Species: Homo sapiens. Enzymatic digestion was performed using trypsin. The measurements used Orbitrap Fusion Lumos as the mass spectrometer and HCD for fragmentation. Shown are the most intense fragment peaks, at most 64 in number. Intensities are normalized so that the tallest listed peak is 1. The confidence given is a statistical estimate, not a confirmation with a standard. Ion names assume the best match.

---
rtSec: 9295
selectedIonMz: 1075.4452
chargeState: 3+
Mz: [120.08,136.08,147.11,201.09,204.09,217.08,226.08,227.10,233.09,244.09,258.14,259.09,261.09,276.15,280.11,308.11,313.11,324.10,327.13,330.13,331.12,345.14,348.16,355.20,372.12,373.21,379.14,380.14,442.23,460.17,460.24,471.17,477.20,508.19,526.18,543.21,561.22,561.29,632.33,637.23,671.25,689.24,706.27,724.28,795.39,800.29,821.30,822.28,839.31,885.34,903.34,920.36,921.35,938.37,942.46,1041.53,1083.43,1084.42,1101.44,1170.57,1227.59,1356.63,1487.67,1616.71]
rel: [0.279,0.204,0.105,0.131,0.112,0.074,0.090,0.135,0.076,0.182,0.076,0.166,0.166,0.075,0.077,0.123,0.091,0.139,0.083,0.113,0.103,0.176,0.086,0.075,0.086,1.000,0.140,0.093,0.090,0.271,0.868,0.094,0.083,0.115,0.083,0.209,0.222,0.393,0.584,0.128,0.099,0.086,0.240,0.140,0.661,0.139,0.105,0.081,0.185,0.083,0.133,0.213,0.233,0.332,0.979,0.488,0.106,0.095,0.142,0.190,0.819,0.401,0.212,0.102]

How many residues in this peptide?
It contains 27 residues.

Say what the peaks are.
120.08 F immonium; 136.08 Y immonium; 147.11 y1+; 201.09 int AE; 217.08 b2+; 226.08 int NE-H2O; 227.10 int PE; 233.09 int EM-CO; 244.09 int NE; 258.14 y2-H2O+; 259.09 int EE; 261.09 int EM; 276.15 y2+; 280.11 int C[+57.0215]F-CO; 308.11 int C[+57.0215]F; 313.11 b3-H2O+; 324.10 int YC[+57.0215]; 327.13 int TNE-H2O; 330.13 int AEE; 331.12 b3+; 345.14 int TNE; 348.16 int FAE; 355.20 y3-H2O+; 373.21 y3+; 379.14 int C[+57.0215]FA; 442.23 y4-H2O+; 460.17 b4+; 460.24 y4+; 471.17 int YC[+57.0215]F; 477.20 int FAEE; 508.19 int C[+57.0215]FAE; 543.21 b5-H2O+; 561.22 b5+; 561.29 y5+; 632.33 y6+; 706.27 b6-H2O+; 724.28 b6+; 795.39 y7+; 821.30 b7-H2O+; 822.28 b7-NH3+; 839.31 b7+; 920.36 b8-H2O+; 921.35 b8-NH3+; 938.37 b8+; 942.46 y8+; 1041.53 y9+; 1083.43 b9-H2O+; 1084.42 b9-NH3+; 1101.44 b9+; 1170.57 y10+; 1227.59 y11+; 1356.63 y12+; 1487.67 y13+; 1616.71 y14+

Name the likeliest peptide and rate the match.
{"DTNETYDVYC[+57.0215]FAEEMEGEVFYATSPEK": "99%"}

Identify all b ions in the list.
b2, b3, b4, b5, b6, b7, b8 and b9.

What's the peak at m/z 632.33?
m/z 632.33: y6+, the last 6 residues (ATSPEK), charge 1+.

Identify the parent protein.
Aggrecan core protein (ACAN, P16112), residues 237 to 263.